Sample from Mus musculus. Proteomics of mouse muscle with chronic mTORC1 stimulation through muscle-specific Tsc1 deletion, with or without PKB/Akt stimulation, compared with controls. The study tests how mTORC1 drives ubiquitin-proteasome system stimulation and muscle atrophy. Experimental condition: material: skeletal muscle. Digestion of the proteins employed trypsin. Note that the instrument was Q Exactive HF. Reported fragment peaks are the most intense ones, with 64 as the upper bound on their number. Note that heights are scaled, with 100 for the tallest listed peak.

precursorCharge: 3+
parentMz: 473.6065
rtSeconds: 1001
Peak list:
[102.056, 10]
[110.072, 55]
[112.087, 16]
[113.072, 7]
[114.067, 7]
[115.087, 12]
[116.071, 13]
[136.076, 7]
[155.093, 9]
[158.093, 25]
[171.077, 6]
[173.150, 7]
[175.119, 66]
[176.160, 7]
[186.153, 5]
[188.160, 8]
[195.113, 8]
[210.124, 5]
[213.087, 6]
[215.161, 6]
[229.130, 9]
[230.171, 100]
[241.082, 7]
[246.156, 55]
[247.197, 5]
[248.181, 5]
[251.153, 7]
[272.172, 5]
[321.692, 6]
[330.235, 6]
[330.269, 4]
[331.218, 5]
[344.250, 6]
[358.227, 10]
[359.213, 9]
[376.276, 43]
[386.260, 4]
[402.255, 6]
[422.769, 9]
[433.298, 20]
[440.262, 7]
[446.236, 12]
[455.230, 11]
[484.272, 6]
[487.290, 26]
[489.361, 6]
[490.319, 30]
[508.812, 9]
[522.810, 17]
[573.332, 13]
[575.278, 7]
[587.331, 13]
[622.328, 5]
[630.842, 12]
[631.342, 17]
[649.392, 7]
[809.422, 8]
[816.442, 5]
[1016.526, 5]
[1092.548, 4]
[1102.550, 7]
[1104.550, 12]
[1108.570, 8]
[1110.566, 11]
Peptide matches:
1. [TMT6plex]-QK[TMT6plex]EEAEAR: 99%
Formula: C54[13C]8H105N15[15N]2O20; Calculated monoisotopic mass: 1417.7931 Da; Precursor mass error: +3.2 ppm; Intensity explained: 44%; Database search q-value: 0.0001; Organism: Mus musculus; Precursor neutral mass: 1417.798 Da
Peak annotations:
102.056  Imm-E
112.087  Imm-R-NH3
158.093  y1-NH3+
175.119  y1+
229.130  y2-NH3+
230.171  intact tag
246.156  y2+
330.235  a1+
358.227  b1+
422.769  b3++
446.236  y4+
487.290  b4++
522.810  b5++
575.278  y5+
587.331  b6++